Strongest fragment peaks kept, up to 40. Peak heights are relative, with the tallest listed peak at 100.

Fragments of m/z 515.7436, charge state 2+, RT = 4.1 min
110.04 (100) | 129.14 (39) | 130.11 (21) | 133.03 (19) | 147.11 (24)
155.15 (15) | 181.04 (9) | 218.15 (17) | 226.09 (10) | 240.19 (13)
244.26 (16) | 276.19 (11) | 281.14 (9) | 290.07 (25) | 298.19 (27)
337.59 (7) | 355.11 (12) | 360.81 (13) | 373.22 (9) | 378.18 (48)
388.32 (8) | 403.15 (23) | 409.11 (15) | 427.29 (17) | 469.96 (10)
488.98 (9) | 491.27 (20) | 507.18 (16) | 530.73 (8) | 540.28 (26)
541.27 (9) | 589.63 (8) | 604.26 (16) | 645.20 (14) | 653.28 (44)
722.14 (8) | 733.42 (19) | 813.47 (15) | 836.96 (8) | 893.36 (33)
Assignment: HC(+57.02)EIIC(+57.02)AK, 99%
Modifications: carbamidomethylation on C2 and carbamidomethylation on C6; Chemical formula: C42H71N13O13S2; Theoretical neutral mass: 1029.4736 Da; Intensity explained: 48%; Bond coverage: 7 of 7; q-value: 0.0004; Precursor neutral mass: 1029.473 Da; Stretches of unproven order: none
Fragment assignments: y3 = 378.18, b5 = 653.28, y1-H2O = 129.14, y7 = 893.36, b2 = 298.19, b4 = 540.28, y1 = 147.11, y4 = 491.27, y6 = 733.42, b3 = 427.29, y2 = 218.15, y5 = 604.26, b6 = 813.47, b3-H2O = 409.11, b4 isotope = 541.27

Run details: Peptides were produced with trypsin as the protease. Measurements were performed with Orbitrap Fusion Lumos as the instrument. Fragment tolerance: 0.5 m/z.